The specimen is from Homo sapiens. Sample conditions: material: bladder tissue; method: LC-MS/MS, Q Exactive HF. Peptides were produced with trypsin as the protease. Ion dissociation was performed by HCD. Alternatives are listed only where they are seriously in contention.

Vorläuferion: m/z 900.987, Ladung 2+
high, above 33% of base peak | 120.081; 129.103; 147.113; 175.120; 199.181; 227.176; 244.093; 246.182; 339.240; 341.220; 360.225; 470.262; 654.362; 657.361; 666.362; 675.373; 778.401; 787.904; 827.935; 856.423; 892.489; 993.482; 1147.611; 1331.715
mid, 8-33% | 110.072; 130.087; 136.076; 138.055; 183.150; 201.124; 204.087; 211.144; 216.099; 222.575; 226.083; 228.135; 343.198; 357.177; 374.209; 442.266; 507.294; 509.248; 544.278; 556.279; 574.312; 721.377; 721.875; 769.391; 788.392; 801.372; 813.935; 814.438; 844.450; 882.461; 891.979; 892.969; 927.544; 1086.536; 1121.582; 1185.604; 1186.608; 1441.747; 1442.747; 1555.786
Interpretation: ILNEPLKHSDFFNVK (high)
Matched intensity: 77%
Cleavages seen: 13 of 14
Protein match: Small ribosomal subunit protein uS2m (MRPS2, Q9Y399)
Protein positions: 62-76
Order taken from the database: P5-L6
Assignments:
147.113: y1
246.182: y2
360.225: y3
507.294: y4
654.362: y5
769.391: y6
856.423: y7
993.482: y8
1121.582: y9
1331.715: y11
666.362: y11^2
787.904: y13^2
844.450: y14^2
227.176: b2
341.220: b3
470.262: b4
1147.611: b10
574.312: b10^2
1441.747: b12
721.377: b12^2
1555.786: b13
778.401: b13^2
827.935: b14^2
129.103: y1-18
130.087: y1-17
343.198: y3-17
657.361: y11-18^2
1442.747: y12-18
721.875: y12-18^2
927.544: b8-18
199.181: a2
442.266: a4
891.979: precursor-18^2
183.150: internal-PL-28
211.144: internal-PL
216.099: internal-NE-28
226.083: internal-NE-18
228.135: internal-LN
244.093: internal-NE
339.240: internal-PLK
357.177: internal-LNE
110.072: immonium H
120.081: immonium F